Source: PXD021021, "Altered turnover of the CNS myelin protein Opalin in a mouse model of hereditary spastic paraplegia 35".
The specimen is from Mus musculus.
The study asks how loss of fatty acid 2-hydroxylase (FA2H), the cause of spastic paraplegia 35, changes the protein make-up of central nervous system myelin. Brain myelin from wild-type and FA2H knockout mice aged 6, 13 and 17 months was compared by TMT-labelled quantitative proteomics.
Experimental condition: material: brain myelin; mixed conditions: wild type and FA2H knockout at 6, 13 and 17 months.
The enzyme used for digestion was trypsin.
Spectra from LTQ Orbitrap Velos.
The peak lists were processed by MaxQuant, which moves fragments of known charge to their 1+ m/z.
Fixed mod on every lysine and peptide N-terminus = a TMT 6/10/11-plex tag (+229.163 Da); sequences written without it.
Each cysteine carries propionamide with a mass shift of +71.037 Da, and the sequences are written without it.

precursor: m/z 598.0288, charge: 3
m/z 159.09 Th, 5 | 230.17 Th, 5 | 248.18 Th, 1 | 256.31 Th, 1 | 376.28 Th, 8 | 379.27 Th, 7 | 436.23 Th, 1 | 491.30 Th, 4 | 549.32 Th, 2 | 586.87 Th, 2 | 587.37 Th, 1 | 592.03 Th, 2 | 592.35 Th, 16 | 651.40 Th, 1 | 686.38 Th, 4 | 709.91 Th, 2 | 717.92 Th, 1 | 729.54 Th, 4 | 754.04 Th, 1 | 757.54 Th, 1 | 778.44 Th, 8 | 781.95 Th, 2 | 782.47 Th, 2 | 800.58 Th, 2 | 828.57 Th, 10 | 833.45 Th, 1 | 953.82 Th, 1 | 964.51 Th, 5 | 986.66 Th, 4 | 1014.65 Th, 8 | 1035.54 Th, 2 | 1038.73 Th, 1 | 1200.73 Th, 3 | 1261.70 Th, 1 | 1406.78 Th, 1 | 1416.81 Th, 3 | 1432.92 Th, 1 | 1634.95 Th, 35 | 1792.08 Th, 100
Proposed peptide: KGIAWWTDK - 99%
PTMs: only the fixed ones
Chemical formula: C77[13C]12H137N16[15N]3O19
Calculated mass: 1791.0652 Da
Precursor error: -0.3 ppm
Share of listed intensity explained: 76%
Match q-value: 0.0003
Protein match: Cell cycle control protein 50A (Tmem30a, Q8VEK0)
Protein positions: 204-212
Protein's organism: Mus musculus
Precursor neutral mass: 1791.065 Da
Order not fixed by the main ion series: K1-I3
Fragment matches:
m/z 159.09 Th, 5 <imm W> | 230.17 Th, 5 <whole tag> | 248.18 Th, 1 <?> | 256.31 Th, 1 <?> | 376.28 Th, 8 <y1> | 379.27 Th, 7 <b3²⁺> | 436.23 Th, 1 <?> | 491.30 Th, 4 <y2> | 549.32 Th, 2 <?> | 586.87 Th, 2 <?> | 587.37 Th, 1 <?> | 592.03 Th, 2 <prec-H2O³⁺> | 592.35 Th, 16 <y3> | 651.40 Th, 1 <b7²⁺> | 686.38 Th, 4 <?> | 709.91 Th, 2 <?> | 717.92 Th, 1 <?> | 729.54 Th, 4 <a3> | 754.04 Th, 1 <?> | 757.54 Th, 1 <b3> | 778.44 Th, 8 <y4> | 781.95 Th, 2 <?> | 782.47 Th, 2 <?> | 800.58 Th, 2 <a4> | 828.57 Th, 10 <b4> | 833.45 Th, 1 <?> | 953.82 Th, 1 <?> | 964.51 Th, 5 <y5> | 986.66 Th, 4 <a5> | 1014.65 Th, 8 <b5> | 1035.54 Th, 2 <y6> | 1038.73 Th, 1 <?> | 1200.73 Th, 3 <b6> | 1261.70 Th, 1 <?> | 1406.78 Th, 1 <?> | 1416.81 Th, 3 <b8> | 1432.92 Th, 1 <?> | 1634.95 Th, 35 <?> | 1792.08 Th, 100 <prec>